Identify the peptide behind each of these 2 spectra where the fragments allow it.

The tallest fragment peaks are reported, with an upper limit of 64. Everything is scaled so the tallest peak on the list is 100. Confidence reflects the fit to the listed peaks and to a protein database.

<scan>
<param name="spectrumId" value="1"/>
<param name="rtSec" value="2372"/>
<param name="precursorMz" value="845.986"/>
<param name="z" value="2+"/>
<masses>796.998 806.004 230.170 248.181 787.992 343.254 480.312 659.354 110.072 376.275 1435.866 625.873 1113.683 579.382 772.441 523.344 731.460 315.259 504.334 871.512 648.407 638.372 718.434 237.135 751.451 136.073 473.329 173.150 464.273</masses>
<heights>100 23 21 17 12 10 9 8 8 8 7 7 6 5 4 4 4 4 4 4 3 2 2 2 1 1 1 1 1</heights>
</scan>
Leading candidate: [+229.1629]-LHVS[+79.9663]TINLQK[+229.1629]
Assignment confidence: 80%
Other candidates: [+229.1629]-LHVST[+79.9663]INLQK[+229.1629] (20%)
Protein: Serine/threonine-protein kinase mTOR (MTOR, P42345); Protein positions: 1258-1267; Protein's organism: Homo sapiens
Explained peaks (first sequence): 376.275 is y1, 504.334 is y2, 731.460 is y4, 343.254 is b1, 480.312 is b2, 579.382 is b3, 1113.683 is y8-H3PO4, 625.873 is y9-H3PO4 2+, 648.407 is b4-H3PO4, 315.259 is a1, 796.998 is precursor-H3PO4 2+, 237.135 is internal-HV, 110.072 is immonium H, 230.170 is tag ion

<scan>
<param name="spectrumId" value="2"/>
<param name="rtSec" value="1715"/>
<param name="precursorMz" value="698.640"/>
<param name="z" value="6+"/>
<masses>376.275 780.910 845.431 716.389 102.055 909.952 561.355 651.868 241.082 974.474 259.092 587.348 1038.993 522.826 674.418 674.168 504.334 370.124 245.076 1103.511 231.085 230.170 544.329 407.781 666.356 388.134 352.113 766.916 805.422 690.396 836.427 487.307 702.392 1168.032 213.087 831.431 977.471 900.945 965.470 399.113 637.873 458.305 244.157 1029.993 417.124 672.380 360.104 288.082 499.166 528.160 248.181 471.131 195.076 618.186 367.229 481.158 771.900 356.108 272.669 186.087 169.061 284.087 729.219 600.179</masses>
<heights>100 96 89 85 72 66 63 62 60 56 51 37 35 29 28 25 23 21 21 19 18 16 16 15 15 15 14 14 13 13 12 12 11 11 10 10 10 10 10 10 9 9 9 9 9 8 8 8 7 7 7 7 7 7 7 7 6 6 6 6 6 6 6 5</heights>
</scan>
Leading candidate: [+229.1629]-NLK[+229.1629]TEEEEEEEEEEEEDDEEEEGDDEGQK[+229.1629]
Assignment confidence: 99%
Other candidates: -
Formula: C160[13C]12H263N36[15N]3O81; Explained intensity: 83%; Bond coverage: 19 of 28; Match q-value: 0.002; Protein: Apoptotic chromatin condensation inducer in the nucleus (ACIN1, Q9UKV3); Protein positions: 266-294; Protein's organism: Homo sapiens
Explained peaks: 376.275 is y1, 504.334 is y2, 561.355 is y3, 690.396 is y4, 805.422 is y5, 977.471 is y7, 407.781 is b3 2+, 458.305 is b4 2+, 522.826 is b5 2+, 587.348 is b6 2+, 651.868 is b7 2+, 716.389 is b8 2+, 780.910 is b9 2+, 845.431 is b10 2+, 909.952 is b11 2+, 974.474 is b12 2+, 1038.993 is b13 2+, 1103.511 is b14 2+, 1168.032 is b15 2+, 487.307 is y2-NH3, 244.157 is y2-NH3 2+, 544.329 is y3-NH3, 272.669 is y3-NH3 2+, 672.380 is y4-H2O, 771.900 is b9-H2O 2+, 836.427 is b10-H2O 2+, 900.945 is b11-H2O 2+, 965.470 is b12-H2O 2+, 1029.993 is b13-H2O 2+, 186.087 is internal-GQ, 241.082 is internal-EE-H2O, 245.076 is internal-ED, 259.092 is internal-EE, 288.082 is internal-GDD, 360.104 is internal-EDD, 370.124 is internal-EEE-H2O, 388.134 is internal-EEE, 417.124 is internal-EGDD, 102.055 is immonium E, 230.170 is tag ion

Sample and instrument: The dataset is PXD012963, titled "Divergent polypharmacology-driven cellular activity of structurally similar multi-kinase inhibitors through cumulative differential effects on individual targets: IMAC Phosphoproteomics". This sample is of Homo sapiens origin. Recorded for this sample: strain: NCI-H1155; material: cells; health: lung cancer cell line; dose: 1 µM; time: 3 h; extract: IMAC phosphopeptide enrichment; tmt channels: DMSO vehicle, foretinib, cabozantinib (duplicates each). The sample was digested using trypsin. What were the spectra measured on? Q Exactive.